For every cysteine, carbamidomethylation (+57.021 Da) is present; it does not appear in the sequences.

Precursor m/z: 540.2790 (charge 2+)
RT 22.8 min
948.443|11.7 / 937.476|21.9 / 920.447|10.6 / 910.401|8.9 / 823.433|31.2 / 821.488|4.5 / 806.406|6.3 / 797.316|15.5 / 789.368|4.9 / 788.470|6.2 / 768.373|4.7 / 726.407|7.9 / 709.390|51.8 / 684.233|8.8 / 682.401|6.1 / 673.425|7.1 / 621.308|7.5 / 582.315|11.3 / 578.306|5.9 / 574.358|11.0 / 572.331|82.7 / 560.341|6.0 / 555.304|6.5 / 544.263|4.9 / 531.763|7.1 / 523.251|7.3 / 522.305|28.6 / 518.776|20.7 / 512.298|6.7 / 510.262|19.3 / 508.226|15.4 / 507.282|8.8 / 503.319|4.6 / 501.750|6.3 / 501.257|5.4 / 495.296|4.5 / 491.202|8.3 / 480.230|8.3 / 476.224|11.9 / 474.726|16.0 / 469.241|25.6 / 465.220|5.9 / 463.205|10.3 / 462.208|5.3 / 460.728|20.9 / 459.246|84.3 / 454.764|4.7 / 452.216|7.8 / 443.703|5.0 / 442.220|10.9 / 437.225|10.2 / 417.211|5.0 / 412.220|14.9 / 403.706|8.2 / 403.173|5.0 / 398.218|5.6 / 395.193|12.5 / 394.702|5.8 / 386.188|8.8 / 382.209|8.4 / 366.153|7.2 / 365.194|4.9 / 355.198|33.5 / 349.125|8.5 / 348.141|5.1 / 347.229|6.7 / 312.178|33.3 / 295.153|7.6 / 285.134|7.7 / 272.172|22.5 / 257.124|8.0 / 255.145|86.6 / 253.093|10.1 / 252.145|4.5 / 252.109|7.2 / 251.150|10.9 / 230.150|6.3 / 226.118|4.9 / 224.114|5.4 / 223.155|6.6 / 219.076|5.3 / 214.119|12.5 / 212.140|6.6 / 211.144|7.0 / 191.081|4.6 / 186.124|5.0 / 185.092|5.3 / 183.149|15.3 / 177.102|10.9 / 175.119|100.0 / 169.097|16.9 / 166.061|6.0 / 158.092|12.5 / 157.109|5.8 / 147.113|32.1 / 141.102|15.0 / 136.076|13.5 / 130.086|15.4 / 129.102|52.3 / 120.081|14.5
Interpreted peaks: 175.119: y1 +R, 312.178: y2 +H, 459.246: y3 +F, 572.331: y4 +L, 709.390: y5 +H, 355.198: y5 2+, 823.433: y6 +N, 412.220: y6 2+, 937.476: y7 +N, 469.241: y7 2+, 257.124: b2 +[Carbamyl]-VN, 508.226: b4 +NH, 621.308: b5 +L, 768.373: b6 +F, 157.109: y1-H2O, 158.092: y1-NH3, 295.153: y2-NH3, 442.220: y3-NH3, 555.304: y4-NH3, 806.406: y6-NH3, 403.706: y6-NH3 2+, 920.447: y7-NH3, 460.728: y7-NH3 2+, 491.202: b4-NH3, 480.230: a4, 531.763: parent-NH3 2+, 223.155: int. HL-CO, 224.114: int. NH-CO, 251.150: int. HL, 252.109: int. NH, 285.134: int. FH, 365.194: int. NHL, 366.153: int. NNH, 398.218: int. HLF, 120.081: F immonium
Likeliest peptide: [Carbamyl]-VNNHLFHR
ID confidence: 99%
Modified residues: carbamylation on the N-terminus | Elemental formula: C47H70N18O12 | Neutral mass: 1078.543 Da | Order not shown by the fragments: none

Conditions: The sample under study is from Homo sapiens. The sample: clinical group: histologically normal; time: adult; material: natural killer cells; extract: basic reversed-phase peptide fractionation; method: basic reversed-phase fractionation, LTQ Orbitrap Elite; fraction: 09. Digestion enzyme: trypsin. The data were collected using HCD fragmentation.